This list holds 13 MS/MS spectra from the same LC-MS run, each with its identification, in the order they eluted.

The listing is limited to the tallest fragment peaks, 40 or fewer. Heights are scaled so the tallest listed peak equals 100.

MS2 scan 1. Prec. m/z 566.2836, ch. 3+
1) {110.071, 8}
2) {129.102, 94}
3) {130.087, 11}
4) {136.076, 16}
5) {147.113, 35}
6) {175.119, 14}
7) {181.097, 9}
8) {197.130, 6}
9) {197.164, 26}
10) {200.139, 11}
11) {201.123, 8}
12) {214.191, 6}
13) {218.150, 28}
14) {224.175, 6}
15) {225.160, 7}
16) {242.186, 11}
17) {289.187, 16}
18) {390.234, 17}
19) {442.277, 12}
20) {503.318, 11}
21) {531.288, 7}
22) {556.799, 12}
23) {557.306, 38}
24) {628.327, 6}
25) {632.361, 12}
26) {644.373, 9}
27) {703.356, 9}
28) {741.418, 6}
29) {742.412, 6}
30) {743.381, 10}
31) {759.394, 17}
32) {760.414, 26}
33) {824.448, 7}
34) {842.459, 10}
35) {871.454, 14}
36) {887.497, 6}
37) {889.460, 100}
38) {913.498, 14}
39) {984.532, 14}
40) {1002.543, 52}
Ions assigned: 175.119 -> y1, 442.277 -> y4, 557.306 -> y10(2+), 703.356 -> y12(2+), 136.076 -> Imm-Y
Peptide: YQYEDKDGKQPLGR
Probability correct: 90%
Theoretical neutral mass: 1695.8216 Da | Error: +4.3 ppm | Matched intensity: 12% | Order taken from the database: Y1-Q2, Y3-E4, D5-Q10, P11-G13
Further peaks fit a co-eluting peptide: KIEQELTAAK, charge 2, m/z 565.82; its peaks: 147.113 -> y1, 218.150 -> y2, 242.186 -> b2, 289.187 -> y3, 390.234 -> y4, 503.318 -> y5, 628.327 -> b5, 632.361 -> y6, 741.418 -> b6, 760.414 -> y7, 842.459 -> b7, 889.460 -> y8, 913.498 -> b8, 984.532 -> b9, 1002.543 -> y9

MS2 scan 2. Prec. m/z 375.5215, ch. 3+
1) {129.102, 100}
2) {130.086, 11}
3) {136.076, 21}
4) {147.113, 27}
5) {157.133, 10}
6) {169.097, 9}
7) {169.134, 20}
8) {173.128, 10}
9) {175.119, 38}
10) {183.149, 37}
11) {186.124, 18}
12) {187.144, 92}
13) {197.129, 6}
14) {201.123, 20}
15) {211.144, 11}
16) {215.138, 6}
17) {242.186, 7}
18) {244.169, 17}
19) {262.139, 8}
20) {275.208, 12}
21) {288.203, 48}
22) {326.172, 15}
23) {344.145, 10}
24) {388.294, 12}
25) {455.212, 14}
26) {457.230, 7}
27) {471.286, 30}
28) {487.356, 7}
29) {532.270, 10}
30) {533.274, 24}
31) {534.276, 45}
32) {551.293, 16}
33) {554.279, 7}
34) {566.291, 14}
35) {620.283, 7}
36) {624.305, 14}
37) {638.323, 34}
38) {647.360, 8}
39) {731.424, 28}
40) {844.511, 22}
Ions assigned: 147.113 -> y1, 262.139 -> y2, 620.283 -> b5, 129.102 -> y1-H2O, 130.086 -> y1-NH3, 136.076 -> Imm-Y
Peptide: LYDLDKDDK
Probability correct: 90%
Theoretical neutral mass: 1123.5397 Da | Error: +2.6 ppm | Matched intensity: 20% | Protein match: Calcineurin B homologous protein 1 (CHP1, Q3SYS6) | Residues: 121-129 | Order taken from the database: L1-D5, K6-D7

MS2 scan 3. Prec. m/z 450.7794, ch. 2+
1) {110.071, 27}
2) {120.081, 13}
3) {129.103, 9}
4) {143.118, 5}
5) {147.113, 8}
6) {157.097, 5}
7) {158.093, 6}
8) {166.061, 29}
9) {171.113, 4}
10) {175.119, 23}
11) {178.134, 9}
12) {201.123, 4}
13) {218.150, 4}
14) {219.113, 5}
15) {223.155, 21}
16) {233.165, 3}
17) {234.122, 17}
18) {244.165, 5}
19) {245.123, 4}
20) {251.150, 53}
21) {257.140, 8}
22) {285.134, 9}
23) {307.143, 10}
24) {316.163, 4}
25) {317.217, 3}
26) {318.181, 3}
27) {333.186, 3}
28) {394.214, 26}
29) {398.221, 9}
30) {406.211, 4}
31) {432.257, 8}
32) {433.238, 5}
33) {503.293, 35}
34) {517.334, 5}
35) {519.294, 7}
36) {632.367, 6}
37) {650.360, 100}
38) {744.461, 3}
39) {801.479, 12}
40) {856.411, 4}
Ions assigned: 147.113 -> y1, 218.150 -> y2, 317.217 -> y3, 517.334 -> y5, 744.461 -> y7, 801.479 -> y8, 157.097 -> b2, 201.123 -> y2-NH3, 129.103 -> a2
Peptide: VGNLTVVAK
Probability correct: 90%
Theoretical neutral mass: 899.5440 Da | Error: +0.3 ppm | Matched intensity: 10% | Protein match: Aspartate aminotransferase, cytoplasmic (GOT1, P33097) | Residues: 268-276 | Order taken from the database: N3-L4, T5-V6

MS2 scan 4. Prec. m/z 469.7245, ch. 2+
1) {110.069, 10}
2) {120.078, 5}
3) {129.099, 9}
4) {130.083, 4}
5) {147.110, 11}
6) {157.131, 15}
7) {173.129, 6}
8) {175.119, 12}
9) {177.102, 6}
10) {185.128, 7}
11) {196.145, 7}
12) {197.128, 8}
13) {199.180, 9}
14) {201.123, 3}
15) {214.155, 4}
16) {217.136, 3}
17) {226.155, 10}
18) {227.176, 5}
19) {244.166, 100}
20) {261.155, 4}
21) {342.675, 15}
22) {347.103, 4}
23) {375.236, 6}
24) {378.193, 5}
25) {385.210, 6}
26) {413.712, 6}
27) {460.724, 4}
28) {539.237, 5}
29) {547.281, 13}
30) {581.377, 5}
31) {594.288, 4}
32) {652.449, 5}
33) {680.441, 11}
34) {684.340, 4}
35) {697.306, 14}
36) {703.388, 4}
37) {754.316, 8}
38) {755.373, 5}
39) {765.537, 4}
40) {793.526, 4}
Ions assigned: 261.155 -> y2, 594.288 -> y5, 754.316 -> y6, 185.128 -> b2, 157.131 -> a2
Peptide: ALC(+57.02)ADFNK
Probability correct: 99%
Theoretical neutral mass: 937.4328 Da | Error: +1.8 ppm | Matched intensity: 10% | Protein match: Translation initiation factor eIF2B subunit gamma (EIF2B3, A5PJI7) | Residues: 62-69 | Order taken from the database: A1-L2, A4-F6, N7-K8

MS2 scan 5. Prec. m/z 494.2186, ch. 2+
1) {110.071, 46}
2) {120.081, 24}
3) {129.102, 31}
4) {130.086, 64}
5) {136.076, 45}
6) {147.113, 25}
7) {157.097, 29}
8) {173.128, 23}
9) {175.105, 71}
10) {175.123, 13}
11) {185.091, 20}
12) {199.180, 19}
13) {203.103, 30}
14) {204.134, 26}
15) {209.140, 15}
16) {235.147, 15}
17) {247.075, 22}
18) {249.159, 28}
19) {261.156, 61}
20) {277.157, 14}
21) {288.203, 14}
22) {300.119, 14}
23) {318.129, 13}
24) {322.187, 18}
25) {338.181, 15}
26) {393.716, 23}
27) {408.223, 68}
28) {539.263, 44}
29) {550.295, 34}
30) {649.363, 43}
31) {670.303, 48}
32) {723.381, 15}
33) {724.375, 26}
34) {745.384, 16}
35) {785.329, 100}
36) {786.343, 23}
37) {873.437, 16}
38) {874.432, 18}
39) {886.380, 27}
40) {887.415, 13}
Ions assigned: 147.113 -> y1, 204.134 -> y2, 261.156 -> y3, 408.223 -> y4, 539.263 -> y5, 670.303 -> y6, 785.329 -> y7, 886.380 -> y8, 203.103 -> b2, 318.129 -> b3, 129.102 -> y1-H2O, 130.086 -> y1-NH3, 185.091 -> b2-H2O, 300.119 -> b3-H2O, 175.105 -> a2, 247.075 -> internal DM, 120.081 -> Imm-F
Peptide: TTDMMFGGK
Probability correct: 99%
Theoretical neutral mass: 986.4201 Da | Error: +2.5 ppm | Matched intensity: 57% | Protein match: Adenosylhomocysteinase 3 (AHCYL2, A6QLP2) | Residues: 385-393 | Order taken from the database: none

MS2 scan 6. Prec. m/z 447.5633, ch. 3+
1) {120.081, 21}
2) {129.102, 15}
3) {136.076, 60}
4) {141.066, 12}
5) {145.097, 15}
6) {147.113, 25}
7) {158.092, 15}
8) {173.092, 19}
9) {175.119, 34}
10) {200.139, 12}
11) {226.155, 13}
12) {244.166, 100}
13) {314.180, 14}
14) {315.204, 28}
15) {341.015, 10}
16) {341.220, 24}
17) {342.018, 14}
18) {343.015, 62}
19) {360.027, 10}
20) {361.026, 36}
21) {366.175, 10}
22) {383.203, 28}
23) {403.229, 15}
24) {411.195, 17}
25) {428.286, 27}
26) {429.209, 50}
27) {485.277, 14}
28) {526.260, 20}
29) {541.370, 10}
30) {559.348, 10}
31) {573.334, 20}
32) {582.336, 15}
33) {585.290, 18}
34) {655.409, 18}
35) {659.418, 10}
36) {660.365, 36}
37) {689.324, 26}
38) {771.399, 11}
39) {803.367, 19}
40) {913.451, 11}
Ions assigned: 175.119 -> y1, 585.290 -> y5, 913.451 -> y9, 411.195 -> b4-NH3, 158.092 -> a2
Peptide: NAEIAGSIAAHMR
Probability correct: 90%
Theoretical neutral mass: 1339.6667 Da | Error: +1.0 ppm | Matched intensity: 10% | Protein match: Protein SCO1 homolog, mitochondrial (SCO1, A1A4J8) | Residues: 287-299 | Order taken from the database: N1-I4, A5-I8, A9-M12

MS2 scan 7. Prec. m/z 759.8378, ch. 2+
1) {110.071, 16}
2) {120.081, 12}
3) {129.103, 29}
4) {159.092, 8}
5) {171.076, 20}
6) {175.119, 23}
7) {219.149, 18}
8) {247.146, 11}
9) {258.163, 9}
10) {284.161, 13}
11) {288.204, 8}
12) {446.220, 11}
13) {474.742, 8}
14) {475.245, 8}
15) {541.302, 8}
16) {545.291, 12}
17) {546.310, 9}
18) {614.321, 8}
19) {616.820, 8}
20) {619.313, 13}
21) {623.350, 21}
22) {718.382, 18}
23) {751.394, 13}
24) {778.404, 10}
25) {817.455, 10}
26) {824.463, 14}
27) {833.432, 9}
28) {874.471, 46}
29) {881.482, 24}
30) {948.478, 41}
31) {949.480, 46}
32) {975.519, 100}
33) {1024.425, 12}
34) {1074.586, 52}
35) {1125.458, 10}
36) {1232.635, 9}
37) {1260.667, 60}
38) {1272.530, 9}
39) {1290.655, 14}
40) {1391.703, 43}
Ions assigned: 1024.425 -> y9, 1125.458 -> y10, 1272.530 -> y11, 247.146 -> b2, 129.103 -> y1-H2O, 219.149 -> a2, 120.081 -> Imm-F
Peptide: VFFTC(+57.02)NAC(+57.02)GESVK
Probability correct: 90%
Theoretical neutral mass: 1517.6643 Da | Error: -2.1 ppm | Matched intensity: 12% | Protein match: Cell growth-regulating nucleolar protein (LYAR, A0AAA9RX06) | Residues: 2-14 | Order taken from the database: V1-F2, C5-K13

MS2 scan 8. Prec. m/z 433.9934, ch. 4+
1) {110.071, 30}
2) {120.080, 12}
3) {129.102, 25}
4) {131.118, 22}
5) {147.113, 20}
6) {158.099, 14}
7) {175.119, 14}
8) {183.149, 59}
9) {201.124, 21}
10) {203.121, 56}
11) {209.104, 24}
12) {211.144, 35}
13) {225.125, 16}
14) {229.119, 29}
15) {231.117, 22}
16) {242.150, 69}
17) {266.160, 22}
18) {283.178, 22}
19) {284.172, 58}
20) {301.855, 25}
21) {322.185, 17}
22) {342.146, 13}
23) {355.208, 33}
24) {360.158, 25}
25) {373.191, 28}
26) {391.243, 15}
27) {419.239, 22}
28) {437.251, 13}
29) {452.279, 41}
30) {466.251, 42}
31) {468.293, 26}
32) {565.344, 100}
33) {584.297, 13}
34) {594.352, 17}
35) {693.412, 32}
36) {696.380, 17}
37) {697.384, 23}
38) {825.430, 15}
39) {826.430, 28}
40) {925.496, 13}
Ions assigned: 175.119 -> y1, 466.251 -> y4, 594.352 -> y5, 693.412 -> y6, 452.279 -> y8(2+), 301.855 -> y8(3+), 110.071 -> Imm-H
Peptide: NVC(+57.02)TELLPIVKPHGR
Probability correct: 90%
Theoretical neutral mass: 1731.9454 Da | Error: -0.5 ppm | Matched intensity: 18% | Protein match: Carbonyl reductase (NADPH) (CBR3, Q0VC97) | Residues: 120-134 | Order taken from the database: N1-L7, P8-I9, P12-G14
Further peaks fit a co-eluting peptide: LQMVEMPLAHK, charge 3, m/z 432.90; its peaks: 147.113 -> y1, 242.150 -> b2, 284.172 -> y2, 355.208 -> y3, 373.191 -> b3, 468.293 -> y4, 565.344 -> y5, 696.380 -> y6, 825.430 -> y7

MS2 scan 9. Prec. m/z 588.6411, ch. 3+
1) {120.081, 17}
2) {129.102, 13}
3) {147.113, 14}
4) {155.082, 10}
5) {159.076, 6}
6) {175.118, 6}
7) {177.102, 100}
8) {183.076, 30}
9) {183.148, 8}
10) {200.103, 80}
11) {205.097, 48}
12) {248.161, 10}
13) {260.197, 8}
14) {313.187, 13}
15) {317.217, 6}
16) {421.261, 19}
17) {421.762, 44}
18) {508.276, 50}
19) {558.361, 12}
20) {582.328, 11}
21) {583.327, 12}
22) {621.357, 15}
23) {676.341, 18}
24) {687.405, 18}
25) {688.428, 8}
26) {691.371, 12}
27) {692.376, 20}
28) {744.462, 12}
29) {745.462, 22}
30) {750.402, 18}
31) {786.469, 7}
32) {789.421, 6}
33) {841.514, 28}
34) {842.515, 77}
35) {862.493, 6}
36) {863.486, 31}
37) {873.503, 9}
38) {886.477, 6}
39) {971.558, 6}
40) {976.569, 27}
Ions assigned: 175.118 -> y1, 676.341 -> y5, 789.421 -> y6, 886.477 -> y7, 691.371 -> y12-NH3(2+)
Peptide: VEHPSLQSPISVEWR
Probability correct: 90%
Theoretical neutral mass: 1762.9002 Da | Error: +0.7 ppm | Matched intensity: 5% | Order taken from the database: V1-S8, S11-W14
Further peaks fit a co-eluting peptide: AQILELPYTK, charge 2, m/z 588.34; its peaks: 147.113 -> y1, 200.103 -> b2, 248.161 -> y2, 313.187 -> b3, 508.276 -> y4, 621.357 -> y5, 750.402 -> y6, 863.486 -> y7, 976.569 -> y8

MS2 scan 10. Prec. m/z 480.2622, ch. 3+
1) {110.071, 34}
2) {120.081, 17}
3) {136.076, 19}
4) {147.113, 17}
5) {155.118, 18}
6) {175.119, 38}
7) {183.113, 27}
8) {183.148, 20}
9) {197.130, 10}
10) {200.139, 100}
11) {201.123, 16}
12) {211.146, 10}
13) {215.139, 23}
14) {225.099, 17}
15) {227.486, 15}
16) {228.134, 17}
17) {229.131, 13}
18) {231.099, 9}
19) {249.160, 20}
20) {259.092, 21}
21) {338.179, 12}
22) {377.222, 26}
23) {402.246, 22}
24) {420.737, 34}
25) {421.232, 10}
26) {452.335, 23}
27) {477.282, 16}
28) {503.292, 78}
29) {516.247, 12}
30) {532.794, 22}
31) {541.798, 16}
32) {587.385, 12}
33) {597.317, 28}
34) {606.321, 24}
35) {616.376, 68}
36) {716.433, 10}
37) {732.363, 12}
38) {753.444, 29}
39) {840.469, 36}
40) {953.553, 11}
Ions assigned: 175.119 -> y1, 402.246 -> y4, 503.292 -> y5, 616.376 -> y6, 753.444 -> y7, 377.222 -> y7(2+), 840.469 -> y8, 420.737 -> y8(2+), 953.553 -> y9, 477.282 -> y9(2+), 541.798 -> y10(2+), 606.321 -> y11(2+), 228.134 -> b2, 532.794 -> y10-H2O(2+), 597.317 -> y11-H2O(2+), 200.139 -> a2, 183.113 -> internal LS-H2O, 197.130 -> internal LT-H2O, 201.123 -> internal LS, 215.139 -> internal LT, 225.099 -> internal SH, 231.099 -> internal EE-CO, 259.092 -> internal EE, 338.179 -> internal LSH, 110.071 -> Imm-H
Peptide: NLEELSHLTGGLR
Probability correct: 99%
Theoretical neutral mass: 1437.7576 Da | Error: +5.0 ppm | Matched intensity: 76% | Protein match: Calcium-activated chloride channel regulator 2 (CLCA2, A0A3Q1LZW2) | Residues: 531-543 | Order taken from the database: N1-L2, G10-L12

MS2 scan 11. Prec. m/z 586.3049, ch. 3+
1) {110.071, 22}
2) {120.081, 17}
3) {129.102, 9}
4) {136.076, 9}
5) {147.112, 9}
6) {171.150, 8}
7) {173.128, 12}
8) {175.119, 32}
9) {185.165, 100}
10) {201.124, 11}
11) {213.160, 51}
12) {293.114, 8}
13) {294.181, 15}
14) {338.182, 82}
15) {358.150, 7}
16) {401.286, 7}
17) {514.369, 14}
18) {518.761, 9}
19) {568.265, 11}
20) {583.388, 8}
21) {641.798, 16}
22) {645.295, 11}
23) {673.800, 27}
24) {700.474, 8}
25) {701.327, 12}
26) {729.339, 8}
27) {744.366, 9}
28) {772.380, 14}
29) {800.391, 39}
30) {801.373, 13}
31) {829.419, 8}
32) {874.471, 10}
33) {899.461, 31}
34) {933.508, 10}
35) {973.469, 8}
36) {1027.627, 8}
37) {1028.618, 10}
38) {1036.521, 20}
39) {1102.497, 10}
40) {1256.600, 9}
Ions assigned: 175.119 -> y1, 338.182 -> y2, 701.327 -> y5, 800.391 -> y6, 899.461 -> y7, 1036.521 -> y8, 518.761 -> y8(2+), 1256.600 -> y10, 772.380 -> y13(2+), 213.160 -> b2, 185.165 -> a2, 173.128 -> internal LS-CO, 201.124 -> internal LS, 358.150 -> internal GYH, 110.071 -> Imm-H, 120.081 -> Imm-F, 136.076 -> Imm-Y
Peptide: VLSSLGYHVVTFDYR isolated at M+1
Probability correct: 90%
Theoretical neutral mass: 1754.8992 Da | Matched intensity: 66% | Order taken from the database: V1-L2, S3-L5, G6-Y7, T11-D13

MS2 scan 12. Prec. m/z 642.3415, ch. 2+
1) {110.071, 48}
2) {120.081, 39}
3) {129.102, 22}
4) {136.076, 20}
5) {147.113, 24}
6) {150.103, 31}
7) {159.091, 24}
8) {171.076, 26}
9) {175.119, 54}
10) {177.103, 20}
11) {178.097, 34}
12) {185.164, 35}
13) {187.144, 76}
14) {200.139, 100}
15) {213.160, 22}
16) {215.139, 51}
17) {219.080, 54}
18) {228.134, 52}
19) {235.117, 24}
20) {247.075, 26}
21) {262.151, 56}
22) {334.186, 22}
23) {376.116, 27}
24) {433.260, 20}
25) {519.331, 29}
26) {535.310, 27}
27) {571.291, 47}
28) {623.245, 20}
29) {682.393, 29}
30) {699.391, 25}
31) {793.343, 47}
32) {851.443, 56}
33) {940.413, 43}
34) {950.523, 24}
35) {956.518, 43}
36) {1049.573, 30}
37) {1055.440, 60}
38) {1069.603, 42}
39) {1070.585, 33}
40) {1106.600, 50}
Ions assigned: 147.113 -> y1, 519.331 -> y4, 682.393 -> y5, 247.075 -> b2, 376.116 -> b3, 129.102 -> y1-H2O, 219.080 -> a2, 120.081 -> Imm-F, 136.076 -> Imm-Y
Peptide: DMELIYPFKK
Probability correct: 99%
Theoretical neutral mass: 1282.6631 Da | Error: +4.1 ppm | Matched intensity: 18% | Protein match: Epoxide hydrolase 1 (EPHX1, A0A3Q1M9R4) | Residues: 337-346 | Order taken from the database: D1-M2, P7-K9

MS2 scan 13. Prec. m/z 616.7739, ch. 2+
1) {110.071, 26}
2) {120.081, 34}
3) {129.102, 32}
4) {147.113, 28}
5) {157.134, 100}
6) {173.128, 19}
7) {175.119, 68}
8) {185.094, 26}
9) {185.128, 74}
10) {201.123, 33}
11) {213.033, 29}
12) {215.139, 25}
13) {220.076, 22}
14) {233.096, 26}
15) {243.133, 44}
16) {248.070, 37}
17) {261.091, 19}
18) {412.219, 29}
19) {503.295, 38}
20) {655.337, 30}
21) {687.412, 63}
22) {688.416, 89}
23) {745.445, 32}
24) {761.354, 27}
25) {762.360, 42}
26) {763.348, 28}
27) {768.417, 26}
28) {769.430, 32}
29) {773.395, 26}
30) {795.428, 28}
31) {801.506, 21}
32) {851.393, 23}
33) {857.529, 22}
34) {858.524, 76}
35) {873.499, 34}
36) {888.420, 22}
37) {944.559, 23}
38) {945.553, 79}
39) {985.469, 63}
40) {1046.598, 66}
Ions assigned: 147.113 -> y1, 773.395 -> y6, 888.420 -> y7, 985.469 -> y8, 248.070 -> b2, 129.102 -> y1-H2O, 220.076 -> a2, 120.081 -> Imm-F
Peptide: SC(+57.02)PDNFFAFK
Probability correct: 90%
Theoretical neutral mass: 1231.5332 Da | Error: +0.0 ppm | Matched intensity: 17% | Protein match: FAM3 metabolism regulating signaling molecule D (FAM3D, A0AAA9T3Q8) | Residues: 172-181 | Order taken from the database: S1-C2, N5-F9

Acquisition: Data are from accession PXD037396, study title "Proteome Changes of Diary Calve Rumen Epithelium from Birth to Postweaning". Species sampled: Bos taurus. The sample: strain: Holstein; material: rumen epithelium. The protease used was trypsin. Acquisition details: instrument Q Exactive HF, fragmentation HCD.